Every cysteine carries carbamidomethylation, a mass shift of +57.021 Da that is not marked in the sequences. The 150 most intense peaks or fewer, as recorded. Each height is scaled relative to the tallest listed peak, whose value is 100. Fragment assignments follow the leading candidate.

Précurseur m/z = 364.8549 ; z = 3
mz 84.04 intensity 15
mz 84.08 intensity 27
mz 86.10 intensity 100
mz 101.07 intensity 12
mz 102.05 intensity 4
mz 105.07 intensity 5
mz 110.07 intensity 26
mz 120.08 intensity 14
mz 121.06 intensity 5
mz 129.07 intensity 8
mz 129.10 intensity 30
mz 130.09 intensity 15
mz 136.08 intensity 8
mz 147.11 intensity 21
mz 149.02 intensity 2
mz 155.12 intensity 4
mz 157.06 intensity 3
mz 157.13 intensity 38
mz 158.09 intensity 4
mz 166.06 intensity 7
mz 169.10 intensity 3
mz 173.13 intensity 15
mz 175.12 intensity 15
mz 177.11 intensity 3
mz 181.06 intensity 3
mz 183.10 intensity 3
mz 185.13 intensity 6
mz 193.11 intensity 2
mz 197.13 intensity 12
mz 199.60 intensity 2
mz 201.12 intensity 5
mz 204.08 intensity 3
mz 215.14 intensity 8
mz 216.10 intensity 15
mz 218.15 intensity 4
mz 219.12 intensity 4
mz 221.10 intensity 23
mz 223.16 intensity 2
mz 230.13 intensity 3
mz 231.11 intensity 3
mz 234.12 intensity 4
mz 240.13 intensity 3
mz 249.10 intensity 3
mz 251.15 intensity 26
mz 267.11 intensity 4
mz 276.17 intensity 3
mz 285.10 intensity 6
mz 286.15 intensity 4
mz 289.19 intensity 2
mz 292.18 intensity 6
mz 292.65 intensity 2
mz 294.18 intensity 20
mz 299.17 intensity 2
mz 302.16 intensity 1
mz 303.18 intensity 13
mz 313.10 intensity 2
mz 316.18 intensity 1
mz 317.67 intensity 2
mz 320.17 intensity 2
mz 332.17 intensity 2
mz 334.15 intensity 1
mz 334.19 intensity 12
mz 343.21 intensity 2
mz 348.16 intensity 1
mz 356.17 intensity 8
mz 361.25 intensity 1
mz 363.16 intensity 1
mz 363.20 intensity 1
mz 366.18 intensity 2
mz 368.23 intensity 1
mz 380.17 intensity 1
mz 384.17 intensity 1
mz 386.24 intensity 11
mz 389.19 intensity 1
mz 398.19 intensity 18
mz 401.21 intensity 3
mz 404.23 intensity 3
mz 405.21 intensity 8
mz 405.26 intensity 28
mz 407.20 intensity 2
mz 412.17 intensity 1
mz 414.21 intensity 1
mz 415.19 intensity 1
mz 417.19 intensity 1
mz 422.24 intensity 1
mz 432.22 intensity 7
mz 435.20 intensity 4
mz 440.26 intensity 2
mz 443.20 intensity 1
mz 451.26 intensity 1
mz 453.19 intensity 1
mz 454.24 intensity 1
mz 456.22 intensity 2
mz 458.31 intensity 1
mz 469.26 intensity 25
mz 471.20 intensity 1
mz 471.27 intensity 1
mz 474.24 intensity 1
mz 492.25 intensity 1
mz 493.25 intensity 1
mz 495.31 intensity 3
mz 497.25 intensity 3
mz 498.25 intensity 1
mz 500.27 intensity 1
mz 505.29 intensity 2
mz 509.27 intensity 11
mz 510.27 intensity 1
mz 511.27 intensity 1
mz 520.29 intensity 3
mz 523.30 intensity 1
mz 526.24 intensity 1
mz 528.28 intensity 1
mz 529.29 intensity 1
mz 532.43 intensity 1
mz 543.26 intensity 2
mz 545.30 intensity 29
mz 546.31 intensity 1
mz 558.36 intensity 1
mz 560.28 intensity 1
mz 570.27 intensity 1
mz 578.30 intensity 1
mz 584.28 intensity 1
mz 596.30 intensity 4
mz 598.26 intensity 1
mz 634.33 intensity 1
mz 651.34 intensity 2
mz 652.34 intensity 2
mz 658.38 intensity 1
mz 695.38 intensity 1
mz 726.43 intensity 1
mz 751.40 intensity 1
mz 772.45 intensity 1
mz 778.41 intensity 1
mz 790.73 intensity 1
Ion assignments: y1 +K (147.11), y2 +F (294.18), y3 +Q (422.24), y4 +S (509.27), y5 +S (596.30), y6 +V (695.38), b2 +IH (251.15), b3 +M[+15.9949] (398.19), b3++ (199.60), b4 +V (497.25), b5 +S (584.28), b5++ (292.65), y1-H2O (129.10), y1-NH3 (130.09), y2-H2O (276.17), y3-H2O (404.23), y3-NH3 (405.21), y4-NH3 (492.25), y7-CH4SO (778.41), b3-CH4SO (334.19), b3-H2O (380.17), b5-CH4SO (520.29), a2 (223.16), a4 (469.26), internal-SQF (363.16), internal-HM[+15.9949]V (384.17), internal-HM[+15.9949]VS (471.20), immonium Q-NH3 (84.04), immonium K-NH3 (84.08), immonium L/I (86.10), immonium Q (101.07), immonium H (110.07), immonium F (120.08), y4-NH3 isotope (493.25), b4 isotope (498.25), y4 isotope (510.27)
Sequence: IHM[+15.9949]VSSQFK
Match probability: 0.99
Mods: oxidation on M3; Precursor error: -0.5 ppm; Bonds covered: 7 of 8; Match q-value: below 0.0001; Measured neutral mass: 1091.543 Da
Probably mixed in: EITVEHPAAK (3+), giving y2 (218.15), y3 (289.19), y4 (386.24), y5 (523.30), y6 (652.34)

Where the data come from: The material is from Schistosoma mansoni. Recorded for this sample: material: male posterior third (back end); time: adult, 45 days after mouse infection; sex: male. The proteins had been digested by trypsin.